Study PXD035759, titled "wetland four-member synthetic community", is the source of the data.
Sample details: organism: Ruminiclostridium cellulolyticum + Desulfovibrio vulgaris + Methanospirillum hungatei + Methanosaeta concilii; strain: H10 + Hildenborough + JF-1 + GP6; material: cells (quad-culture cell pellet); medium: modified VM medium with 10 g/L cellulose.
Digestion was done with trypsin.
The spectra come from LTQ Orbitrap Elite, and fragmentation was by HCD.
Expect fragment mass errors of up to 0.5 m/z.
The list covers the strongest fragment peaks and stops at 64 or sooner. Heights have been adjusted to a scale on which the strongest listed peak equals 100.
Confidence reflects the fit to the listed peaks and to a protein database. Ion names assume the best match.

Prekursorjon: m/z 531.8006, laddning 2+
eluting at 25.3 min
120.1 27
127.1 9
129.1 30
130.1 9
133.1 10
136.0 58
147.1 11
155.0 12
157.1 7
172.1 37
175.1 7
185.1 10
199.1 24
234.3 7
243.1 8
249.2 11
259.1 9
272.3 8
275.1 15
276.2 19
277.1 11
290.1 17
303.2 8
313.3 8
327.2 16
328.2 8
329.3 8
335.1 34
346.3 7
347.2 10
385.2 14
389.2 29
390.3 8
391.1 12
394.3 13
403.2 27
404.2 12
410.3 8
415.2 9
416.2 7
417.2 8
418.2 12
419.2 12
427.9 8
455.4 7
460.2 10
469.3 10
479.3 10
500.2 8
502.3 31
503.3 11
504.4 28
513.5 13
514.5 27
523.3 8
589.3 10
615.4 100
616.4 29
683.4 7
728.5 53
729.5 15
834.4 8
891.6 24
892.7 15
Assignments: 615.4 y6, 136.0 Y immonium, 728.5 y7, 172.1 b2, 335.1 b3, 502.3 y5, 129.1 y1-H2O, 389.2 y4, 616.4 y6 13C, 891.6 y8, 729.5 y7 13C, 892.7 y8 13C, 275.1 y3, 155.0 b2-NH3, 147.1 y1, 390.3 y4 13C
Candidates:
1) GNYILINGAK (99%)
Modified residues: none
Calculated mass: 1061.5869 Da
Backbone bonds with an ion: 7 of 9
From protein: Periplasmic sugar-binding protein (Ccel_0054, B8I3W5)
Species: Ruminiclostridium cellulolyticum
Measured neutral mass: 1061.587 Da